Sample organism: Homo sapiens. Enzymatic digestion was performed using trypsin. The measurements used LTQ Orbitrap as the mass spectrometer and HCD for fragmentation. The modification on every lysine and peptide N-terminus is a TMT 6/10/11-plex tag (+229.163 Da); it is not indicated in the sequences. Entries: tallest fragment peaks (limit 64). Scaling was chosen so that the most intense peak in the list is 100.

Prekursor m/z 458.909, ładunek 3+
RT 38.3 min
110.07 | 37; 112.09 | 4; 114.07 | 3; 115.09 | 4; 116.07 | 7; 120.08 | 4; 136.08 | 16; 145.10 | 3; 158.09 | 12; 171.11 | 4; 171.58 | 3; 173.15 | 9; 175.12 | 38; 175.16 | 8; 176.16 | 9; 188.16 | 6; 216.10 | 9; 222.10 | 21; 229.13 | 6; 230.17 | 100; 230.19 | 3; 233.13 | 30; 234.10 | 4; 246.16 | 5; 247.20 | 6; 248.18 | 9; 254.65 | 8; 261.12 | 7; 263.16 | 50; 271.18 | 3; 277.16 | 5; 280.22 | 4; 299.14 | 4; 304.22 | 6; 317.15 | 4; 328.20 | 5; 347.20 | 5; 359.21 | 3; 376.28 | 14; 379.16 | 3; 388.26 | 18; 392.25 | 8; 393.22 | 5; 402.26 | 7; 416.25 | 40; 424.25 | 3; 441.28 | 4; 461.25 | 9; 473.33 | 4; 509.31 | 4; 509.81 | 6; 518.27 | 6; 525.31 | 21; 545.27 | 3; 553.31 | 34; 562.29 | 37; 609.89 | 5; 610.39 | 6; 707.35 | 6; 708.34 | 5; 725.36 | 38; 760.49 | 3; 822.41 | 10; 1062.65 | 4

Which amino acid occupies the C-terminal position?
The residue is arginine (R).

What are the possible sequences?
#1 WHPYTNTAR (high, 99%)

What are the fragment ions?
- y1 +R, 175.12
- y2 +A, 246.16
- y3 +T, 347.20
- y4 +N, 461.25
- y5 +T, 562.29
- y6 +Y, 725.36
- y7 +P, 822.41
- b1 +W, 416.25
- b2 +H, 553.31
- b2^2, 277.16
- y1-NH3, 158.09
- y2-NH3, 229.13
- y5-NH3, 545.27
- y6-H2O, 707.35
- y6-NH3, 708.34
- a1, 388.26
- a2, 525.31
- int TN, 216.10
- int PY-CO, 233.13
- int PY, 261.12
- int TNT-H2O, 299.14
- int TNT, 317.15
- int YTN, 379.16
- imm. H, 110.07
- imm. R-NH3, 112.09
- imm. Y, 136.08
- whole tag, 230.17

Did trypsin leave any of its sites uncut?
None.

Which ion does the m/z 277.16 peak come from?
Assignment for m/z 277.16: b2^2, i.e. the first 2 residues (WH), charge 2+.